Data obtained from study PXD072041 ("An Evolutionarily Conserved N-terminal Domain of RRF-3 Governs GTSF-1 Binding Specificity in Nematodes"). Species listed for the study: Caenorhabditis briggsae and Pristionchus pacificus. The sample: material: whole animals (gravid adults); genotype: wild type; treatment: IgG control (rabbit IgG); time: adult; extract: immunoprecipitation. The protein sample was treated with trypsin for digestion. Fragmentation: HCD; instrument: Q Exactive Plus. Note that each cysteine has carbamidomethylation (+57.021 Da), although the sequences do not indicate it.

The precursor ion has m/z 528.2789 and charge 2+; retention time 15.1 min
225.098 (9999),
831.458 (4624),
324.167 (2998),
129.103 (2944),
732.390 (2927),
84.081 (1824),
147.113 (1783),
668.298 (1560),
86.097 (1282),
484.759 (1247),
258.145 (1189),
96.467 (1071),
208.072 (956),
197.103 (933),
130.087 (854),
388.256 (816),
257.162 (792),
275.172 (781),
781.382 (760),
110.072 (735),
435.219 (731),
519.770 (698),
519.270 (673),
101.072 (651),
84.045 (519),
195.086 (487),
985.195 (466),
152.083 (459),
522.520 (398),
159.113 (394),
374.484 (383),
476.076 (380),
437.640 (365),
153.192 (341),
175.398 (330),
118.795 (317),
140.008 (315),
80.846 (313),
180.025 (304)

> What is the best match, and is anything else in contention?
SHVSQEIQK
Match confidence: 99%

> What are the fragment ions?
y(1)+ 147.113 | y(2)+ 275.172 | y(3)+ 388.256 | y(6)+ 732.390 | y(7)+ 831.458 | y(8)++ 484.759 | b(2)+ 225.098 | b(3)+ 324.167 | b(6)+ 668.298 | b(7)+ 781.382 | y(1)-H2O+ 129.103 | y(1)-NH3+ 130.087 | y(2)-H2O+ 257.162 | y(2)-NH3+ 258.145 | a(2)+ 197.103 | precursor-H2O++ 519.270 | precursor-NH3++ 519.770 | E-H2O immonium 84.045 | K-NH3 immonium 84.081 | L/I immonium 86.097 | Q immonium 101.072 | H immonium 110.072

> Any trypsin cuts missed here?
Missed cleavages: none.